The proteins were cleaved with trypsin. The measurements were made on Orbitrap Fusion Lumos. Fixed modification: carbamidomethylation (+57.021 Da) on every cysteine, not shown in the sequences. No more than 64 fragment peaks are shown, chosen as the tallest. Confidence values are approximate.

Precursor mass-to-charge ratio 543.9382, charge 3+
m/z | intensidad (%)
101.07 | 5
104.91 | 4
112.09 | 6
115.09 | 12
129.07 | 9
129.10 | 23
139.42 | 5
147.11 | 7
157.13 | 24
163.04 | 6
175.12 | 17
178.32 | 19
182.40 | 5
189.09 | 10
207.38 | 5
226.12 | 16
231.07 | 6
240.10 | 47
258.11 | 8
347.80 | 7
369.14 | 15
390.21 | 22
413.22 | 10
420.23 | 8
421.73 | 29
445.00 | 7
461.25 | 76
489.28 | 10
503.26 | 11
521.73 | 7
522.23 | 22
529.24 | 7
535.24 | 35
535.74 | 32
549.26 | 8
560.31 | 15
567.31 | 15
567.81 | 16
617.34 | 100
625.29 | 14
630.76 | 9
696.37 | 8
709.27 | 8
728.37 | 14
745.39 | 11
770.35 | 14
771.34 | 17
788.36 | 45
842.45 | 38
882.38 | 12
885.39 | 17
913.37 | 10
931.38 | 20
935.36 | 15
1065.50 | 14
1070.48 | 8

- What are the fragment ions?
  175.12 is y1 +R, 390.21 is y3 +SQ, 461.25 is y4 +A, 560.31 is y5 +V, 617.34 is y6 +G, 745.39 is y7 +Q, 842.45 is y8 +P, 421.73 is y8 2+, 503.26 is y9 2+ +Y, 567.31 is y10 2+ +K, 240.10 is b2 +(pyro)-QQ, 369.14 is b3 +E, 625.29 is b5 +QK, 788.36 is b6 +Y, 1070.48 is b9 +PQG, 728.37 is y7-NH3, 413.22 is y8-NH3 2+, 770.35 is b6-H2O, 771.34 is b6-NH3, 226.12 is internal PQ, 258.11 is internal QE, 420.23 is internal QKY, 101.07 is imm. Q, 112.09 is imm. R-NH3

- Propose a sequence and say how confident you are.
  #1 (pyro)-QQEQKYPQGVASQR 99%